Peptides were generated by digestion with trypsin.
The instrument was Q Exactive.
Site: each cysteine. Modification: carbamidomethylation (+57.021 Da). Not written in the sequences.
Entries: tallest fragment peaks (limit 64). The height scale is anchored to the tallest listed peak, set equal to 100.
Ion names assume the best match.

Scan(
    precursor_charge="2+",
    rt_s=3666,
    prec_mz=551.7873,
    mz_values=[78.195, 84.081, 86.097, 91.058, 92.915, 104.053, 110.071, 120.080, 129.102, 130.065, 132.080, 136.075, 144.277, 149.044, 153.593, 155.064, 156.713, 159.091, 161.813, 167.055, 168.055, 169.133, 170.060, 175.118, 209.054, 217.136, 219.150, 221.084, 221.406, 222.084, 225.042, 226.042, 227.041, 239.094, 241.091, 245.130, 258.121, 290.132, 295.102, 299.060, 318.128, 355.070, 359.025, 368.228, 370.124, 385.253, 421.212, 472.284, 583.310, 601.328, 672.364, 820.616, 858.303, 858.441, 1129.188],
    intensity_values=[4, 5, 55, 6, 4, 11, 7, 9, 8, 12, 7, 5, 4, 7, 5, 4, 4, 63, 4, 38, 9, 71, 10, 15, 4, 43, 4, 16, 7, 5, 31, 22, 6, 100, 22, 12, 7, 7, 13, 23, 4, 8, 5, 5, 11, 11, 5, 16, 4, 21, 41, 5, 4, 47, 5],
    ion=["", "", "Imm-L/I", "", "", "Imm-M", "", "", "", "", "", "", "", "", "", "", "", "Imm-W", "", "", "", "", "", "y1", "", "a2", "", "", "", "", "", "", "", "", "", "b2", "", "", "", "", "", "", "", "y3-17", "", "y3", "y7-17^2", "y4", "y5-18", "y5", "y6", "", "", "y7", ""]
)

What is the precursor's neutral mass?
A neutral mass of 1101.560 Da follows from (m/z − 1.00728) × 2.

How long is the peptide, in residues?
Number of residues: 9.

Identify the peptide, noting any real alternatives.
LMWAESPLR (secure)